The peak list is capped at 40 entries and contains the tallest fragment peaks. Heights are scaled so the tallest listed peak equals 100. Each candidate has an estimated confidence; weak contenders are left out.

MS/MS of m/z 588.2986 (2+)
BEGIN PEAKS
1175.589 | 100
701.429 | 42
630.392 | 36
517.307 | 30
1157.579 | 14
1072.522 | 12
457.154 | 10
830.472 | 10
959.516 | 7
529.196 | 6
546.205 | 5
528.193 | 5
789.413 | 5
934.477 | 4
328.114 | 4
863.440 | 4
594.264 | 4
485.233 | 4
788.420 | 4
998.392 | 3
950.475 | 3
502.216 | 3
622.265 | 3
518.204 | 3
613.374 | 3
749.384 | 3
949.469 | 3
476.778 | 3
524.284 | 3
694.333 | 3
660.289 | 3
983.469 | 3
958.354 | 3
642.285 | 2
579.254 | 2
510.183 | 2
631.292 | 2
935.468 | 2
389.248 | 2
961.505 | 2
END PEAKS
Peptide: ESEEALQK(+86.04)R
Confidence in the match: 0.90
Other possibilities: none
PTMs: hydroxyisobutyrylation on K8 | Precursor error: -0.3 ppm | Bond coverage: 6 of 8 | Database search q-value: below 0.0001
What each peak is: {"389.248": "y2", "517.307": "y3", "630.392": "y4", "701.429": "y5", "830.472": "y6", "959.516": "y7", "546.205": "b5", "613.374": "y4-NH3", "328.114": "b3-H2O", "457.154": "b4-H2O", "528.193": "b5-H2O", "983.469": "b8-H2O", "518.204": "a5", "1175.589": "precursor"}

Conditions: Sample species: Mus musculus. Sample conditions: material: kidney. Proteins were subjected to digestion with trypsin. The instrument was timsTOF Pro. These are deconvoluted peaks, so an ion of higher charge, the precursor included, can appear at its 1+ m/z.